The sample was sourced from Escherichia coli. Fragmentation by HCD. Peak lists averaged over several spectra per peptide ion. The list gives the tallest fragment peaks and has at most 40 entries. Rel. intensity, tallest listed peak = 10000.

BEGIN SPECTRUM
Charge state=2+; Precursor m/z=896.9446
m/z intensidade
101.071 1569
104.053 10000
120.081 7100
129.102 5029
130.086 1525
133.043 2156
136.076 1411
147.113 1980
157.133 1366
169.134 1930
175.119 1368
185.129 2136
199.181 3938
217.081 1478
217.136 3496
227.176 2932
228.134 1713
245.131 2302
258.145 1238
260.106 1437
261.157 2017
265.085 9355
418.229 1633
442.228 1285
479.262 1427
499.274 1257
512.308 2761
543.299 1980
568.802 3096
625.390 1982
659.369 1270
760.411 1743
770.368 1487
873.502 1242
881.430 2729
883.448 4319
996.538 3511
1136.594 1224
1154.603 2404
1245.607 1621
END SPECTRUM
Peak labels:
y2	265.085
b2	227.176
b5	512.308
b6	625.390
b12	1245.607
a2	199.181
imm(M)	104.053
imm(C(cam))	133.043
Putative peptide: IIGIDLGTTNSC[Carbamidomethyl]VAIMD
How sure: 90%
Mods: carbamidomethylation on C12 | Chemical formula: C75H129N19O27S2 | Intensity explained: 33% | Backbone bonds with an ion: 5 of 16 | From protein: Chaperone protein DnaK (dnaK, P0A6Y8) | Position in protein: 4-20